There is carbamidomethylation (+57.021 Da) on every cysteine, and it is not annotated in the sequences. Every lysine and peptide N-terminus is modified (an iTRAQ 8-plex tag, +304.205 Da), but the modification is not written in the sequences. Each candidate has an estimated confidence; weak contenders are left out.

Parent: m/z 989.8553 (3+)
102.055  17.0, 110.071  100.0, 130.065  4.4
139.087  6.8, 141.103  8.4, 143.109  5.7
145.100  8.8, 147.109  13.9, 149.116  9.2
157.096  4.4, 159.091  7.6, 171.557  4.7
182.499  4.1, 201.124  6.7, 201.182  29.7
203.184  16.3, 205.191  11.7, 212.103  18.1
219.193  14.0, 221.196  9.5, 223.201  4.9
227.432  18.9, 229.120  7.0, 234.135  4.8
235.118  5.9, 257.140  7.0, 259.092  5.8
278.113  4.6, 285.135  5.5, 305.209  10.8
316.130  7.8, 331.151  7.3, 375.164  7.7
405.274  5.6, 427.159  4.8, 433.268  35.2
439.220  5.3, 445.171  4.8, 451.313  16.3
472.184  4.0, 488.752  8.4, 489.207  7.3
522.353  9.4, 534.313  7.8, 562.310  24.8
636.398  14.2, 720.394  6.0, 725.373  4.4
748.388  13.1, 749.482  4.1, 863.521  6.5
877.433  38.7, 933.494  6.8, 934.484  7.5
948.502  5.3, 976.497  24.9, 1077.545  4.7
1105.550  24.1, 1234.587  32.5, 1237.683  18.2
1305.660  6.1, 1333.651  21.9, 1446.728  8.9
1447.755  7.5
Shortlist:
1. QEWEVEEVLFHPNYNLNAK	99%
Mods: only the fixed ones; Intensity explained: 69%
Annotation:
451.31,y1
522.35,y2
636.40,y3
749.48,y4
863.52,y5
1237.68,y8
433.27,b1
562.31,b2
748.39,b3
877.43,b4
976.50,b5
1105.55,b6
1234.59,b7
1333.65,b8
1446.73,b9
405.27,a1
534.31,a2
720.39,a3
948.50,a5
1077.55,a6
1305.66,a8
212.10,internal-PN
235.12,internal-HP
257.14,internal-FH-CO
259.09,internal-EE
278.11,internal-NY
285.14,internal-FH
316.13,internal-EW
375.16,internal-PNY
427.16,internal-EWE-H2O
445.17,internal-EWE
489.21,internal-PNYN
102.06,immonium E
110.07,immonium H
159.09,immonium W
305.21,tag ion

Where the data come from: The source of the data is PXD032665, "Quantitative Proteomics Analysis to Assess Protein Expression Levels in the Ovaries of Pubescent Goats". Sampled organism(s): Capra hircus. Conditions of this sample: strain: Anhui white goat; material: ovary; itraq mix: prepubertal and pubertal ovaries. Protein digestion was performed with trypsin. Mass spectrometer: Q Exactive HF.